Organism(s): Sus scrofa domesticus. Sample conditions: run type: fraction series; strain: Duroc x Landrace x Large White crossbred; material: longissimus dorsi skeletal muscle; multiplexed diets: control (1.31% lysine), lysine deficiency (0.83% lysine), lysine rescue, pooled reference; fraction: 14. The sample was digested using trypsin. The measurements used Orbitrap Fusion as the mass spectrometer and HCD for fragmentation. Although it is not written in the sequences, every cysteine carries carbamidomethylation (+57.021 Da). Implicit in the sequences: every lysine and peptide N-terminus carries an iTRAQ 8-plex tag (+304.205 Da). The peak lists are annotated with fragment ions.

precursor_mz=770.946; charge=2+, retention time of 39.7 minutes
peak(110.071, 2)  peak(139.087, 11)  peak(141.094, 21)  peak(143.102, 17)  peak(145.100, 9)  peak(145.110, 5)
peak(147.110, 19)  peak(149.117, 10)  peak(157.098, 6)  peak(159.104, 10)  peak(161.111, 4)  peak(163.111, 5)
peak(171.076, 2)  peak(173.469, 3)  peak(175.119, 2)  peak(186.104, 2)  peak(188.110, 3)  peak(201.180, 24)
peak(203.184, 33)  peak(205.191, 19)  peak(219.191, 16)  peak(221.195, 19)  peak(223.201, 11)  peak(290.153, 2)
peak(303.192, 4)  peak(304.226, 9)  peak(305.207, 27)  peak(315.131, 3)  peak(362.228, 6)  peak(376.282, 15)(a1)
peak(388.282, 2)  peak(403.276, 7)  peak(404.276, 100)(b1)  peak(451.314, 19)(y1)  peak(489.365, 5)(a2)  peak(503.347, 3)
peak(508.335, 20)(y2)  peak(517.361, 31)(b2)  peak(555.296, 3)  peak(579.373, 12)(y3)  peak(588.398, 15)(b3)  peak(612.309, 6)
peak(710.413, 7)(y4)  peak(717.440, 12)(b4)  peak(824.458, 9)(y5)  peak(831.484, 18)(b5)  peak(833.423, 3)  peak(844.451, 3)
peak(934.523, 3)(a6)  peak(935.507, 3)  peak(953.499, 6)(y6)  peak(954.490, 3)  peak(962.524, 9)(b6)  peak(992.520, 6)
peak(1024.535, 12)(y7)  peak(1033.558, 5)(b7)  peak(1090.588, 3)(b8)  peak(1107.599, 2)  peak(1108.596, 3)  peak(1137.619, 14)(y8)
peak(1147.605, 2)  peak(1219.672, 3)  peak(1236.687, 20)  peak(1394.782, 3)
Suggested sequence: VIAENMAGK
Posterior probability: 99%
Other possibilities: none found
Modified residues: only the fixed ones
Molecular formula: C53[13C]14H117N17[15N]2O19S
Backbone bonds with an ion: 8 of 8
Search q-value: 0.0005
Measured neutral mass: 1539.877 Da